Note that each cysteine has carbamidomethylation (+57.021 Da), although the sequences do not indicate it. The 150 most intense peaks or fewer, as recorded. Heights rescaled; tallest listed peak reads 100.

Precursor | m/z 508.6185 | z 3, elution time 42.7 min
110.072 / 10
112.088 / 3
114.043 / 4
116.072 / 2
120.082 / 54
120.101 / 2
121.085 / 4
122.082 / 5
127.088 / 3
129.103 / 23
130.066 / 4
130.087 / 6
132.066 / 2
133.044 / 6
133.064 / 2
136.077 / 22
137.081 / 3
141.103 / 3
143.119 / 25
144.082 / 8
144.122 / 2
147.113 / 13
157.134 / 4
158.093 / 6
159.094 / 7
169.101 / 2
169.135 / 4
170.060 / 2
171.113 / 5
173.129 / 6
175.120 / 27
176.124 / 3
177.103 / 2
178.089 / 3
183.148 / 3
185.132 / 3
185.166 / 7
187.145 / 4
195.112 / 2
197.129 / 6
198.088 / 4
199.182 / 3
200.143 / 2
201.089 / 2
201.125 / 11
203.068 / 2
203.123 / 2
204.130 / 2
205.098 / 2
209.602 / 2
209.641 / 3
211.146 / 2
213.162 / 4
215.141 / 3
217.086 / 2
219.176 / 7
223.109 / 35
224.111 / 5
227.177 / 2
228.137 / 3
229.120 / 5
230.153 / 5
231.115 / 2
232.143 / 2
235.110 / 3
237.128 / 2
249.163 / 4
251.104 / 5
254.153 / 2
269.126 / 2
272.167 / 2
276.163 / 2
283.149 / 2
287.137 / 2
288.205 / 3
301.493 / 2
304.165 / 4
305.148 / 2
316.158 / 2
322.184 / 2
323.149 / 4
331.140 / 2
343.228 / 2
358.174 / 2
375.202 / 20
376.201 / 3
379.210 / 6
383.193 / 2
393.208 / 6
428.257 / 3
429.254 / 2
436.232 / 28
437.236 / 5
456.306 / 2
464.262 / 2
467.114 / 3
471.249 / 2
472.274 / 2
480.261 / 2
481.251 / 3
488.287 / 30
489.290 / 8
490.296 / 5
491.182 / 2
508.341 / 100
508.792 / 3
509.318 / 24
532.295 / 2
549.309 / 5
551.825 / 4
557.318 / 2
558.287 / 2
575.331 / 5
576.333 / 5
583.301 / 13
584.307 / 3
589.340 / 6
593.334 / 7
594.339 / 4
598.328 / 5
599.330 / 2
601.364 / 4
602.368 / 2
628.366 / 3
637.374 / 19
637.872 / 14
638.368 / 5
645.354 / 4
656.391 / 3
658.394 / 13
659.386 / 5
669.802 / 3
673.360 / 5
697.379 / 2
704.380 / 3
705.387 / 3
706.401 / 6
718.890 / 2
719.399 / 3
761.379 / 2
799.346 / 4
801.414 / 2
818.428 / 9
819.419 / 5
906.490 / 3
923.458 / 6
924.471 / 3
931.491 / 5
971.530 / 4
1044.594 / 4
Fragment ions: 175.120 = y1 +R; 304.165 = y2 +E; 375.202 = y3 +A; 488.287 = y4 +L; 601.364 = y5 +L; 658.394 = y6 +G; 818.428 = y7 +C; 931.491 = y8 +L; 1044.594 = y9 +L; 637.374 = y11++ +SK[Methyl]; 718.890 = y12++ +Y; 251.104 = b2 +SY; 593.334 = b5 +SK[Methyl]L; 923.458 = b8 +LCG; 575.331 = b10++ +LL; 158.093 = y1-NH3; 287.137 = y2-NH3; 358.174 = y3-NH3; 471.249 = y4-NH3; 801.414 = y7-NH3; 628.366 = y11-H2O++; 223.109 = a2; 112.088 = immonium R-NH3; 133.044 = immonium C(cam); 136.077 = immonium Y; 137.081 = immonium Y 13C; 176.124 = y1 13C; 224.111 = a2 13C; 376.201 = y3 13C; 489.290 = y4 13C; 490.296 = y4 13C2; 594.339 = b5 13C; 602.368 = y5 13C; 637.872 = y11++ 13C; 638.368 = y11++ 13C2
Call: SYSK[Methyl]LLCGLLAER
Match confidence: fairly confident, 90%
Elemental formula: C67H114N18O20S; Error: +10.4 ppm; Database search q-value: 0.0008; Taxon: Homo sapiens; Precursor neutral mass: 1522.834 Da; Order not fixed by the main ion series: S3-K4

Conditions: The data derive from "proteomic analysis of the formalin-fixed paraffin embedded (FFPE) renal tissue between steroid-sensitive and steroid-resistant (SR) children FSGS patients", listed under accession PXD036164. Source organism: Homo sapiens. Sample details: material: kidney biopsy, formalin-fixed paraffin-embedded; clinical group: focal segmental glomerulosclerosis (children). Peptides were produced with trypsin as the protease. The measurements used Q Exactive HF as the mass spectrometer and HCD for fragmentation.